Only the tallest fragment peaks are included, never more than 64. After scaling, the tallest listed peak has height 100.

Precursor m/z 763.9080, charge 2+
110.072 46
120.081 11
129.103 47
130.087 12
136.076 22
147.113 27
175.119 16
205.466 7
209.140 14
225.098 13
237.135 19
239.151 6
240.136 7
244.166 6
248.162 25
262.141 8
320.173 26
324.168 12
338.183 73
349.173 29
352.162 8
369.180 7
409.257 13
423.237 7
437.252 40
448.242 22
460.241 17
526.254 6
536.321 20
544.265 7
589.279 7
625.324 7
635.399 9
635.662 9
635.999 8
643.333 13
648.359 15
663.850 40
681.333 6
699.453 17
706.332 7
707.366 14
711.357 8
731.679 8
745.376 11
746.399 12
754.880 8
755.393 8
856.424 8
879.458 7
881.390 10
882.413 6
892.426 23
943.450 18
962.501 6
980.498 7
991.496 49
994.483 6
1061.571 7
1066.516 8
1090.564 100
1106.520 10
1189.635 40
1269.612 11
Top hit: ISHVVVEDTVVSDK
Confidence: 0.99
Formula: C66H111N17O24
Theoretical neutral mass: 1525.7988 Da
Backbone bonds with an ion: 11 of 13
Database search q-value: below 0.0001
Neutral mass: 1525.801 Da
Order not fixed by the main ion series: E7-D8, T9-V10
Ions assigned:
110.072 46 imm H
120.081 11 ?
129.103 47 y1-H2O
130.087 12 y1-NH3
136.076 22 ?
147.113 27 y1
175.119 16 ?
205.466 7 ?
209.140 14 int. HV-CO
225.098 13 int. SH
237.135 19 int. HV
239.151 6 ?
240.136 7 ?
244.166 6 ?
248.162 25 ?
262.141 8 y2
320.173 26 b3-H2O
324.168 12 int. SHV
338.183 73 b3
349.173 29 y3
352.162 8 ?
369.180 7 ?
409.257 13 a4
423.237 7 int. SHVV
437.252 40 b4
448.242 22 y4
460.241 17 ?
526.254 6 ?
536.321 20 b5
544.265 7 ?
589.279 7 ?
625.324 7 ?
635.399 9 ?
635.662 9 ?
635.999 8 ?
643.333 13 ?
648.359 15 y6
663.850 40 y12²⁺
681.333 6 ?
699.453 17 ?
706.332 7 ?
707.366 14 y13²⁺
711.357 8 ?
731.679 8 ?
745.376 11 y7-H2O
746.399 12 ?
754.880 8 ?
755.393 8 precursor-NH3²⁺
856.424 8 ?
879.458 7 b8
881.390 10 ?
882.413 6 ?
892.426 23 y8
943.450 18 ?
962.501 6 b9-H2O
980.498 7 ?
991.496 49 y9
994.483 6 ?
1061.571 7 b10-H2O
1066.516 8 ?
1090.564 100 y10
1106.520 10 ?
1189.635 40 y11
1269.612 11 ?

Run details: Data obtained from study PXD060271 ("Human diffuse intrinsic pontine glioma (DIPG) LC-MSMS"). The sample was sourced from Homo sapiens. Peptides were produced with trypsin as the protease. Recorded with HCD fragmentation (instrument: Q Exactive HF).